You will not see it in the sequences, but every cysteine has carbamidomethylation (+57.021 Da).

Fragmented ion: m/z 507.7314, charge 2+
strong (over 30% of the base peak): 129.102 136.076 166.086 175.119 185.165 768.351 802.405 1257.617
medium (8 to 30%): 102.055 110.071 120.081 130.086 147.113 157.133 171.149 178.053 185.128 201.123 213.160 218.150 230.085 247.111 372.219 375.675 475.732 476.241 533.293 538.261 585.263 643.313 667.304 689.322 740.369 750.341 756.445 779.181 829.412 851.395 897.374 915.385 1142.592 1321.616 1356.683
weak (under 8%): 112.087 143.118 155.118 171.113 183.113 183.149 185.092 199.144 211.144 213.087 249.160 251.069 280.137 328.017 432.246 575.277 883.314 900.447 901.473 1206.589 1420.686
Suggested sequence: VM[Oxidation]TETFDR
Est. probability: 99%
Alternatives: none found
PTMs: oxidation on M2; Molecular formula: C42H67N11O16S; Calculated monoisotopic mass: 1013.4488 Da; Precursor mass error: -0.5 ppm; Share of listed intensity explained: 28%; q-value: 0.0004; Precursor neutral mass: 1013.448 Da; Order taken from the database: T5-D7
Peak annotations:
175.119: y1+
538.261: y4+
667.304: y5+
768.351: y6+
915.385: y7+
247.111: b2+
750.341: y6-H2O+
375.675: y6-H2O++
851.395: y7-CH4SO+
897.374: y7-H2O+
183.113: b2-CH4SO+
475.732: precursor-CH4SO++
102.055: immonium E
112.087: immonium R-NH3
120.081: immonium F

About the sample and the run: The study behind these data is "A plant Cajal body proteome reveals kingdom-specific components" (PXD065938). The specimen is from Nicotiana benthamiana. Sample details: material: leaf nuclear fractions and isolated Cajal bodies; extract: fluorescence-activated sorted nuclei and particles, crosslink reversed; method: label-free, Orbitrap Exploris 480, top20 HCD; pooled peak list. Protease used: trypsin. The software merged each recognised isotope cluster into one peak at charge 1.